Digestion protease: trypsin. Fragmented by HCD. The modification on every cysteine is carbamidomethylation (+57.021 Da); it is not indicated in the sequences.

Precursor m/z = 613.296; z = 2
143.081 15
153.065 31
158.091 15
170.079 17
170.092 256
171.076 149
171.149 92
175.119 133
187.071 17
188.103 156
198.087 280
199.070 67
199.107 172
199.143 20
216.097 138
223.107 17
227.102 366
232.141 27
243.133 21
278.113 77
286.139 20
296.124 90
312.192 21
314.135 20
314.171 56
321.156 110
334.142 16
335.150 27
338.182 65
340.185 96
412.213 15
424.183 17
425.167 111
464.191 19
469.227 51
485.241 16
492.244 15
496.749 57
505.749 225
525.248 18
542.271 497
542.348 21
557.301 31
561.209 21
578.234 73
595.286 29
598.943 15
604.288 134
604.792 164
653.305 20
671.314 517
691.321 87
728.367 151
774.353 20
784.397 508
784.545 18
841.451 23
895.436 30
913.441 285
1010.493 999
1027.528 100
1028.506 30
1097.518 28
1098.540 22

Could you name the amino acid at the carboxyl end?
That is arginine (R).

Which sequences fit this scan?
QSPEIEGFYR (confidence 99%)

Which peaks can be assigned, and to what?
y1-17 at 158.091; y1 at 175.119; EG internal at 187.071; a2 at 188.103; b2-18 at 198.087; b2-17 at 199.070; PE-28 internal at 199.107; b2 at 216.097; PE internal at 227.102; EI internal at 243.133; b3-17 at 296.124; SPE internal at 314.135; y2-17 at 321.156; y2 at 338.182; PEI internal at 340.185; b4-18 at 424.183; b4-17 at 425.167; PEIE internal at 469.227; y8-18^2 at 496.749; y8^2 at 505.749; y4-17 at 525.248; y4 at 542.271; precursor-18^2 at 604.288; precursor-18^2 M+1 at 604.792; y5-18 at 653.305; y5 at 671.314; y6 at 784.397; y7-18 at 895.436; y7 at 913.441; y8 at 1010.493; y9 at 1097.518
Probably mixed in: VVDALGNPIDGR/2 at m/z 613.33, with b2 at 199.143; y2 at 232.141; b3 at 314.171; y5 at 557.301; y7 at 728.367; y8 at 841.451